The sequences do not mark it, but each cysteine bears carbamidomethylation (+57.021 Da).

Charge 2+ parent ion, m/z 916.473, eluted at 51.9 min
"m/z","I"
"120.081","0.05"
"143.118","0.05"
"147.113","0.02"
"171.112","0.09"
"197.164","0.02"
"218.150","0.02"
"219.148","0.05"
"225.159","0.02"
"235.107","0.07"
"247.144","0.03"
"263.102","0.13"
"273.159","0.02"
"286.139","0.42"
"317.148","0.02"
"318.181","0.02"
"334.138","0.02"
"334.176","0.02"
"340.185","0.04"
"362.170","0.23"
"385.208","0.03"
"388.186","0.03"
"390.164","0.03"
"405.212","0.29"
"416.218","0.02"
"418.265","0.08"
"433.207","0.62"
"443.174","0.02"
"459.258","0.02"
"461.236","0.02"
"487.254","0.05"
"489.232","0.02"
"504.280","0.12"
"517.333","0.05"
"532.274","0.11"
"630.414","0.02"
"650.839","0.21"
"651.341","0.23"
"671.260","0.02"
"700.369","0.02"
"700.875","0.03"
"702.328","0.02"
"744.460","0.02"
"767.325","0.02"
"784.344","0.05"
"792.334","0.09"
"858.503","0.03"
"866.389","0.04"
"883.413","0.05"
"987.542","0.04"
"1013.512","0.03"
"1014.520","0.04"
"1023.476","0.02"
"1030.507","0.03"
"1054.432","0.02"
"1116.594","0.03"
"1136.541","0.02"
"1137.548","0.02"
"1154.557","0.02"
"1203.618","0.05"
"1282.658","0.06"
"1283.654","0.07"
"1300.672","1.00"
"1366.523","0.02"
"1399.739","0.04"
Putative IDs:
1. AVDFVPSEENNLVGTLK (confidence 99%)
Molecular formula: C81H130N20O28
Monoisotopic mass: 1830.9363 Da
Explained intensity: 83%
Bond coverage: 13 of 16
Protein match: Pre-rRNA-processing protein TSR1 homolog (TSR1, Q2NL82)
Position in protein: 257-273
Taxon: Homo sapiens
Neutral mass: 1830.931 Da
Order not shown by the fragments: A1-V2, G14-L16
Annotation:
m/z 147.113: y1
m/z 418.265: y4
m/z 517.333: y5
m/z 630.414: y6
m/z 744.460: y7
m/z 858.503: y8
m/z 987.542: y9
m/z 1116.594: y10
m/z 1203.618: y11
m/z 1300.672: y12
m/z 650.839: y12^2+
m/z 1399.739: y13
m/z 700.369: y13^2+
m/z 171.112: b2
m/z 286.139: b3
m/z 433.207: b4
m/z 532.274: b5
m/z 1282.658: y12-H2O
m/z 1283.654: y12-NH3
m/z 143.118: a2
m/z 405.212: a4
m/z 504.280: a5
m/z 219.148: int(FV-CO)
m/z 235.107: int(DF-CO)
m/z 247.144: int(FV)
m/z 263.102: int(DF)
m/z 362.170: int(VDF)
m/z 443.174: int(PSEE)
m/z 461.236: int(VDFV)
m/z 671.260: int(PSEENN)
m/z 120.081: imm(F)
m/z 651.341: y12^2+ isotope
m/z 700.875: y13^2+ isotope

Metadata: Sample: Homo sapiens. The method of fragmentation was HCD.